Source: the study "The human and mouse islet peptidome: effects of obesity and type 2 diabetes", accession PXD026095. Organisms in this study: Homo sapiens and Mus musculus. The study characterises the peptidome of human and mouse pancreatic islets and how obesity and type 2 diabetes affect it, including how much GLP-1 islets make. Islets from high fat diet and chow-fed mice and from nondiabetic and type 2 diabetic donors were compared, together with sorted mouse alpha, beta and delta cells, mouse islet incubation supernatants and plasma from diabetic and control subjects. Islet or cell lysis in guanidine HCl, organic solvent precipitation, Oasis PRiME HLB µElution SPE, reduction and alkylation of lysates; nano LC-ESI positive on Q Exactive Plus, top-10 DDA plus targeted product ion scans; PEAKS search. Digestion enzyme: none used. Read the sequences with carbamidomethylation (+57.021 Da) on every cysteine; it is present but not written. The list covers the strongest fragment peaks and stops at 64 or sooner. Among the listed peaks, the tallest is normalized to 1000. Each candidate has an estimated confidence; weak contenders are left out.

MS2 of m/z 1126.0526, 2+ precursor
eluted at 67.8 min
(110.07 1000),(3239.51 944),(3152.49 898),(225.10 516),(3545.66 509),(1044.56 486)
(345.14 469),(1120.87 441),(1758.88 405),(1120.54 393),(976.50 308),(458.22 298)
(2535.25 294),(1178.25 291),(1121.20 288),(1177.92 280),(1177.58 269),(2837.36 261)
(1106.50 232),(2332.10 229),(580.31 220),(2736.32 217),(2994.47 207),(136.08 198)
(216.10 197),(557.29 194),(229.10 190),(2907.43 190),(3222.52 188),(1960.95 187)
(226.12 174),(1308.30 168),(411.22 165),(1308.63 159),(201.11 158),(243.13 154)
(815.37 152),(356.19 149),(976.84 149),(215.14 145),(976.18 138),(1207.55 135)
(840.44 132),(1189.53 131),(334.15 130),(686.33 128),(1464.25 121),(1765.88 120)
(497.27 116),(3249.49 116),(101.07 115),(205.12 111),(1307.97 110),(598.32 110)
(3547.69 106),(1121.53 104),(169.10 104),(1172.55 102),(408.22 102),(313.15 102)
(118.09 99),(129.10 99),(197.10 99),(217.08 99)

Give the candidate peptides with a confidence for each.
TNEIVEEQYTPQSLATLESV
Match confidence: 0.99

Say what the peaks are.
101.07 immonium Q
118.09 y1
136.08 immonium Y
205.12 y2
216.10 b2
345.14 b3
458.22 b4
557.29 b5
686.33 b6
815.37 b7
1044.56 y10
1106.50 b9
1189.53 b10-H2O
1207.55 b10

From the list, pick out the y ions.
y1, y2 and y10.

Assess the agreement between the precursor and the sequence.
The expected m/z is 1126.0524, making the error +0.1 ppm.

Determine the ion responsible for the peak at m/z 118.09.
Peak at m/z 118.09, assigned y1: the last residue (V), charge 1+.